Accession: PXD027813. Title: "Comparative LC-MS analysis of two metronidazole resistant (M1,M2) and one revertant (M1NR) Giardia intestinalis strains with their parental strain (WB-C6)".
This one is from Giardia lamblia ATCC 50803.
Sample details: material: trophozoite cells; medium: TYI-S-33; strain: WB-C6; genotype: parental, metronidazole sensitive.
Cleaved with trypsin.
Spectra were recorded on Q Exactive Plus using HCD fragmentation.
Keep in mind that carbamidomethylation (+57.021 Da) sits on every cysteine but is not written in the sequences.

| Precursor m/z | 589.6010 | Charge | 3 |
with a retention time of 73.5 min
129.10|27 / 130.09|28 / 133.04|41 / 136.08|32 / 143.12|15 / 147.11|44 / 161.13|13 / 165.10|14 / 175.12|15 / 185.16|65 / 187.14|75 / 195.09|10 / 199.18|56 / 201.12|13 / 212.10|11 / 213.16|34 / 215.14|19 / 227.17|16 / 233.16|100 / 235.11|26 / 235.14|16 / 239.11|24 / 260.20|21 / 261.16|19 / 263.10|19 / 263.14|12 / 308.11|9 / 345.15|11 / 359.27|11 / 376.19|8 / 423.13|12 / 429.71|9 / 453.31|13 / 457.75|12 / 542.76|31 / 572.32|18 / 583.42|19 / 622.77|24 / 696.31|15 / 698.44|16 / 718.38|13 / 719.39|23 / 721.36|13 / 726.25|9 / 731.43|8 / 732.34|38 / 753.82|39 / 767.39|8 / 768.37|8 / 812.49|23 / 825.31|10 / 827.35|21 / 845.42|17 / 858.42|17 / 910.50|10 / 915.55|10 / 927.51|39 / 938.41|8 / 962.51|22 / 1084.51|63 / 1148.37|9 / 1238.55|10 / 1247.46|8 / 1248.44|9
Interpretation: LFDFCPEHCSDVLK
Chance of being right: 99%
Mods: only the fixed ones
Molecular formula: C78H115N19O24S2
Precursor mass error: +0.4 ppm
Matched intensity: 39%
Neutral mass: 1765.781 Da
Fragment ions:
129.10|27 (y1-H2O) / 130.09|28 (y1-NH3) / 133.04|41 (immonium C(cam)) / 136.08|32 (?) / 143.12|15 (?) / 147.11|44 (y1) / 161.13|13 (?) / 165.10|14 (?) / 175.12|15 (?) / 185.16|65 (?) / 187.14|75 (?) / 195.09|10 (?) / 199.18|56 (?) / 201.12|13 (?) / 212.10|11 (?) / 213.16|34 (?) / 215.14|19 (?) / 227.17|16 (?) / 233.16|100 (a2) / 235.11|26 (?) / 235.14|16 (?) / 239.11|24 (?) / 260.20|21 (y2) / 261.16|19 (b2) / 263.10|19 (?) / 263.14|12 (?) / 308.11|9 (?) / 345.15|11 (?) / 359.27|11 (y3) / 376.19|8 (b3) / 423.13|12 (int. DFC) / 429.71|9 (y7(2+)) / 453.31|13 (?) / 457.75|12 (?) / 542.76|31 (y9(2+)) / 572.32|18 (?) / 583.42|19 (?) / 622.77|24 (y10(2+)) / 696.31|15 (y11(2+)) / 698.44|16 (?) / 718.38|13 (?) / 719.39|23 (?) / 721.36|13 (y6) / 726.25|9 (int. PEHCSD) / 731.43|8 (?) / 732.34|38 (?) / 753.82|39 (y12(2+)) / 767.39|8 (?) / 768.37|8 (?) / 812.49|23 (?) / 825.31|10 (?) / 827.35|21 (y13(2+)) / 845.42|17 (?) / 858.42|17 (y7) / 910.50|10 (?) / 915.55|10 (?) / 927.51|39 (?) / 938.41|8 (?) / 962.51|22 (?) / 1084.51|63 (y9) / 1148.37|9 (?) / 1238.55|10 (?) / 1247.46|8 (?) / 1248.44|9 (?)